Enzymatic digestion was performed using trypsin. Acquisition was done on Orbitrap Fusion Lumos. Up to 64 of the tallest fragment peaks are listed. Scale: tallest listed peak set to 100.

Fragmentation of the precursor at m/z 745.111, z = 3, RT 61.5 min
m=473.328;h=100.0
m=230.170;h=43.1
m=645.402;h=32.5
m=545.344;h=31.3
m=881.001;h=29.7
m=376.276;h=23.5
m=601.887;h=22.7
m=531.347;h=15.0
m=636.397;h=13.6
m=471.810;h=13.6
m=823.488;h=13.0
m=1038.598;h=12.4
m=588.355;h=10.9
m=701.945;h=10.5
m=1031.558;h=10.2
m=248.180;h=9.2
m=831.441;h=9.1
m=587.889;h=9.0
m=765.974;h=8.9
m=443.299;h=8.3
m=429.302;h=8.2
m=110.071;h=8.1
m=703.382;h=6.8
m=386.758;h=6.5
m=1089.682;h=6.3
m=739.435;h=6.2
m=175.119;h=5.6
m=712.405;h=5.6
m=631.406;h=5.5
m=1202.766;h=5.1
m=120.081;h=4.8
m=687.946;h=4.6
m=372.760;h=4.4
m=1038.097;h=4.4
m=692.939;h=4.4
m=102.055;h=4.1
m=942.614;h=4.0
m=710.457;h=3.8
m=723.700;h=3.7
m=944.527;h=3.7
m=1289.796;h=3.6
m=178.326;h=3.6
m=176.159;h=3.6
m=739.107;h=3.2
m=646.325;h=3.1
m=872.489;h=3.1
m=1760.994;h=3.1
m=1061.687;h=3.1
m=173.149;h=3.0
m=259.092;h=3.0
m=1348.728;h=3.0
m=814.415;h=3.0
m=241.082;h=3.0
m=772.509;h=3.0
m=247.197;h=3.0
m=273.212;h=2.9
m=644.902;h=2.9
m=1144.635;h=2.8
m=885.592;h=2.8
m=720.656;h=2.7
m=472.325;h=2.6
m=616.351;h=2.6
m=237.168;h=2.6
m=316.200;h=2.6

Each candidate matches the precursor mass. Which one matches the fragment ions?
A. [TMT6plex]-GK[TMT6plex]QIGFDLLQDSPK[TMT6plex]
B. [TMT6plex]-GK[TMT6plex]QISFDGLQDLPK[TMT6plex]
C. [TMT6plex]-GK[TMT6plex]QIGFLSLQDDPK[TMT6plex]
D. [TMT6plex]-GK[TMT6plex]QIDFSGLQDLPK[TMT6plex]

(C)
Matched b and y ions by option: 15 for A, 10 for B, 27 for C and 10 for D.

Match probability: 99%
Ion assignments: {"immonium F": 120.081, "tag ion": 230.170, "y2++": 237.168, "y1": 376.276, "b3++": 386.758, "b4++": 443.299, "b5++": 471.810, "y2": 473.328, "b6++": 545.344, "y3": 588.355, "b7++": 601.887, "b8-H2O++": 636.397, "b8++": 645.402, "b9-H2O++": 692.939, "b9++": 701.945, "y4": 703.382, "parent-H2O+++": 739.107, "parent-NH3+++": 739.435, "b10++": 765.974, "b3": 772.509, "y5-NH3": 814.415, "b11++": 823.488, "y5": 831.441, "b12-NH3++": 872.489, "b12++": 881.001, "b4": 885.592, "b5": 942.614, "y6": 944.527, "y7": 1031.558, "a6": 1061.687, "b6": 1089.682, "y8": 1144.635, "b7": 1202.766, "b8": 1289.796, "y10": 1348.728, "b12": 1760.994}